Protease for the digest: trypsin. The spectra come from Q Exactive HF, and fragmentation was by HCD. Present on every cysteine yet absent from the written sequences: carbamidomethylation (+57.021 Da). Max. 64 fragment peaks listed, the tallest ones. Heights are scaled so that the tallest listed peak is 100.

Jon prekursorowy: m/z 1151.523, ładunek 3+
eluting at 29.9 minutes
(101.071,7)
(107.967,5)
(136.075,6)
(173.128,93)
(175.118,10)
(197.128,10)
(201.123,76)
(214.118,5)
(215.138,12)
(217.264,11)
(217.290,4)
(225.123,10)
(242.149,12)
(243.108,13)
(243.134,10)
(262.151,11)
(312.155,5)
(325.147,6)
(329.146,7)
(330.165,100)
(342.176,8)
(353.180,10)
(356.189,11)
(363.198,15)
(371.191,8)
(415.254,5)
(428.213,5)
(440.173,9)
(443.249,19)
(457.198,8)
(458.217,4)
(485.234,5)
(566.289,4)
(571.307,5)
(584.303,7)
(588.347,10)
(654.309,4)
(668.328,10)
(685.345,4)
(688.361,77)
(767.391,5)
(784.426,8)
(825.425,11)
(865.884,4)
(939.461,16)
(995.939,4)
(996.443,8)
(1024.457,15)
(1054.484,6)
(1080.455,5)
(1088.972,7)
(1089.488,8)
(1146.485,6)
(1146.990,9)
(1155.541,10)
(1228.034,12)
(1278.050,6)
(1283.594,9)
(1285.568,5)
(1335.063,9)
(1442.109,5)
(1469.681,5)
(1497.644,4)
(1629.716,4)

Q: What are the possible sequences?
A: SIEIQNVDVYDEGPYTCSVQTDNHPK(succ)TSR
Conf.: 90%
Runners-up: none in contention

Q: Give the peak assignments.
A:
- y_1, 175.118
- y_2, 262.151
- y_3, 363.198
- y_5, 688.361
- y_6, 825.425
- y_7, 939.461
- y_8, 1054.484
- y_9, 1155.541
- y_10, 1283.594
- y_12, 1469.681
- y_13, 1629.716
- y_14(2+), 865.884
- y_16(2+), 995.939
- y_17(2+), 1024.457
- y_18(2+), 1088.972
- y_19(2+), 1146.485
- y_20(2+), 1228.034
- y_22(2+), 1335.063
- b_2, 201.123
- b_3, 330.165
- b_4, 443.249
- b_5, 571.307
- b_6, 685.345
- b_7, 784.426
- y_18-NH3(2+), 1080.455
- b_3-H2O, 312.155
- b_6-NH3, 668.328
- b_7-NH3, 767.391
- a_2, 173.128
- a_4, 415.254
- internal-NV, 214.118
- internal-IE-CO, 215.138
- internal-IE-H2O, 225.123
- internal-IQ, 242.149
- internal-QN, 243.108
- internal-IE, 243.134
- internal-NVD, 329.146
- internal-QNV, 342.176
- internal-EIQ-H2O, 353.180
- internal-IQN, 356.189
- internal-EIQ, 371.191
- internal-NVDV, 428.213
- internal-EIQN, 485.234
- Q immonium, 101.071
- Y immonium, 136.075
- y_16(2+) iso1, 996.443
- y_19(2+) iso1, 1146.990

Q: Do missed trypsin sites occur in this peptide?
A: Count: 0.

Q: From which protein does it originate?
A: Neurotrimin (Ntm, Q99PJ0), residues 99 to 127.